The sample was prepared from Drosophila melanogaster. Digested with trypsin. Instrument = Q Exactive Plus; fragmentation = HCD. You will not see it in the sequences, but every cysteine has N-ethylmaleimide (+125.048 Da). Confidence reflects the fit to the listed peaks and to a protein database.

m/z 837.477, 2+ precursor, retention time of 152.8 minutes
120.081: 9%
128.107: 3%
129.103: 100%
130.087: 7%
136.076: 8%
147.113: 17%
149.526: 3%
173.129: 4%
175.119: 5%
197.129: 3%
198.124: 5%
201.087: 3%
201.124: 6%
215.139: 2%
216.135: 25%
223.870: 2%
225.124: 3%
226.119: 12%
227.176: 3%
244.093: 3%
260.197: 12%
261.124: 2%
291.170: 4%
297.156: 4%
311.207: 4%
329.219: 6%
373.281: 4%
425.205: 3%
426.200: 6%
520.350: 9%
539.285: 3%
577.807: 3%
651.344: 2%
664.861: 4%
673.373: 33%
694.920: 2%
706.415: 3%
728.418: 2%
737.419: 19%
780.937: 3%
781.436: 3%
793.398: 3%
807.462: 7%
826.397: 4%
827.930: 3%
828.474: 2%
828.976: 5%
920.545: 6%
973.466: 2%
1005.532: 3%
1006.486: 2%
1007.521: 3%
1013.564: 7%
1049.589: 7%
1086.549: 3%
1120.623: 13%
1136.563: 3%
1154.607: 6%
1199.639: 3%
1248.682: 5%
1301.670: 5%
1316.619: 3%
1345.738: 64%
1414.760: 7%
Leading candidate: LSKPQAELTADFLIK (0.99)
Modifications: none
Calculated monoisotopic mass: 1672.9400 Da
Bond coverage: 13 of 14
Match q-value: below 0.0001
Species: Drosophila melanogaster
Assigned peaks: 129.103 (y1-H2O); 1345.738 (y12); 673.373 (y12++); 216.135 (int. SK); 737.419 (y13++); 147.113 (y1); 1120.623 (y10); 226.119 (int. PQ); 260.197 (y2); 520.350 (y4); 120.081 (imm(F)); 807.462 (y7); 130.087 (y1-NH3); 1414.760 (b13); 1049.589 (y9); 329.219 (b3); 920.545 (y8); 1154.607 (b11); 426.200 (int. PQAE); 201.124 (b2); 1301.670 (b12); 1248.682 (y11); 198.124 (int. PQ-CO); 173.129 (a2); 373.281 (y3); 311.207 (b3-H2O); 664.861 (y12-NH3++); 297.156 (int. PQA); 577.807 (b11++); 781.436 (y14++ M+1); 201.087 (int. AE); 539.285 (int. PQAEL); 780.937 (y14++); 197.129 (int. LT-H2O); 227.176 (int. LI); 706.415 (y6); 828.474 (prec-H2O++); 728.418 (y13-H2O++); 651.344 (b12++); 215.139 (int. LT)